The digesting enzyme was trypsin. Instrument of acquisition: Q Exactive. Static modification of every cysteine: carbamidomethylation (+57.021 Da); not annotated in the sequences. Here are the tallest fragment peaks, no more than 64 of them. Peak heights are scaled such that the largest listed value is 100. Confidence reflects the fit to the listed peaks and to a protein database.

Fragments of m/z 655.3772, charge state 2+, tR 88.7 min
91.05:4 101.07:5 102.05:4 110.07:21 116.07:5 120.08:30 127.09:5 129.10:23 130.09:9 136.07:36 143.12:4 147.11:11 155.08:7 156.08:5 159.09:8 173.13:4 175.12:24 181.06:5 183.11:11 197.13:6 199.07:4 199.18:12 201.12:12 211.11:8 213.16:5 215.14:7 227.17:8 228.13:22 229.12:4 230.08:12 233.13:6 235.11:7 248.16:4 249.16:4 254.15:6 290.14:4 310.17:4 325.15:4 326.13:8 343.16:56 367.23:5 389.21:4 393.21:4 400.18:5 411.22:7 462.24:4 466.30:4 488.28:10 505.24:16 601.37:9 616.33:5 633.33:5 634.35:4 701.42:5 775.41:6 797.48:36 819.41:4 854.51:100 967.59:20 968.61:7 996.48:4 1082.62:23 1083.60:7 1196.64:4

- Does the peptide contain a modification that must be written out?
  No, none.

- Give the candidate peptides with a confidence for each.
  LNDIGPVIVVDR
Assignment confidence: very high, 99%
Competing matches: none found

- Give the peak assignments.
  127.09	int GP-CO
155.08	int GP
175.12	y1
197.13	int PV
201.12	int DI-CO
211.11	b2-NH3
213.16	int VI
228.13	b2
229.12	int DI
230.08	int ND
254.15	int GPV
290.14	y2
325.15	b3-H2O
326.13	b3-NH3
343.16	b3
367.23	int IGPV
389.21	y3
400.18	int NDIG
488.28	y4
601.37	y5
797.48	y7
854.51	y8
967.59	y9
1082.62	y10

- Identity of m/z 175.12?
  Identity of m/z 175.12: y1 - the last residue (R), charge 1+.

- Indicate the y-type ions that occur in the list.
  y1, y2, y3, y4, y5, y7, y8, y9 and y10.

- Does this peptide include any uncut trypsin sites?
  None were missed.

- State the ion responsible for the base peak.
  Peak m/z 854.51 -> y8: the last 8 residues (GPVIVVDR), charge 1+.